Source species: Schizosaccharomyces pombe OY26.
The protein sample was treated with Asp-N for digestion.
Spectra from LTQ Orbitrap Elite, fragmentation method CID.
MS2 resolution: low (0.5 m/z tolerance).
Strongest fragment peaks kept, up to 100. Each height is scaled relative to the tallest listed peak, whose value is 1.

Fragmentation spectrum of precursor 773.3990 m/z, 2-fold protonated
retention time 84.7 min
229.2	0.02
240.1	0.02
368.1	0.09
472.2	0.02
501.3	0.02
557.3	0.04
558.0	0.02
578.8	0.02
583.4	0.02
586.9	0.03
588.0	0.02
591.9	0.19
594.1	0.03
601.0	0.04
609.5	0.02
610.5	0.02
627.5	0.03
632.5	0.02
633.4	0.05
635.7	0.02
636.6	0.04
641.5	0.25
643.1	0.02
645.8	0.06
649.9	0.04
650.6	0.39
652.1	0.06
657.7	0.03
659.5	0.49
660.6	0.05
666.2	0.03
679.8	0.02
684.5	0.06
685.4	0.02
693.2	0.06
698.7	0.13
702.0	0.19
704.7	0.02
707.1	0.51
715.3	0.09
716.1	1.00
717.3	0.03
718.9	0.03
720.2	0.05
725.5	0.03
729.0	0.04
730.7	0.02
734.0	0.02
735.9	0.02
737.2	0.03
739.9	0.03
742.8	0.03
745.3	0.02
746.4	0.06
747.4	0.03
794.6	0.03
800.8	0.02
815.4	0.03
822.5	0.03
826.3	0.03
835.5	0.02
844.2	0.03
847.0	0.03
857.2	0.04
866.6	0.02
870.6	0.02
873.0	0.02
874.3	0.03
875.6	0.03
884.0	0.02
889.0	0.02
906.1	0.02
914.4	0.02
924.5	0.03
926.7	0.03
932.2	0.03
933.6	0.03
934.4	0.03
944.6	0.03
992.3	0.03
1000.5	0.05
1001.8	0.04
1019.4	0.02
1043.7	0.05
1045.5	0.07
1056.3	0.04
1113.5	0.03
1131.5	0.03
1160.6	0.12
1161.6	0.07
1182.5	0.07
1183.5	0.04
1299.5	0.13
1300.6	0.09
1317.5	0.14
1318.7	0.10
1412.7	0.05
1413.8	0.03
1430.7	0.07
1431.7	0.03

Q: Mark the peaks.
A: b(12)^2+ 716.1; b(12)-H2O^2+ 707.1; b(11)^2+ 659.5; b(11)-H2O^2+ 650.6; b(11) 1317.5; b(11)-H2O 1299.5; y(10) 1160.6; b(11) M+1 1318.7; b(3)-H2O 368.1; b(12) 1430.7; y(10) M+1 1161.6; y(9)-H2O 1045.5; y(6) 684.5; b(12)-H2O 1412.7; b(12) M+1 1431.7; b(9) 1131.5; b(9)-H2O 1113.5; y(6) M+1 685.4; y(2) 229.2; b(2)-H2O 240.1

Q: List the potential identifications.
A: EQQPESYRLSVIP
P(correct): 99%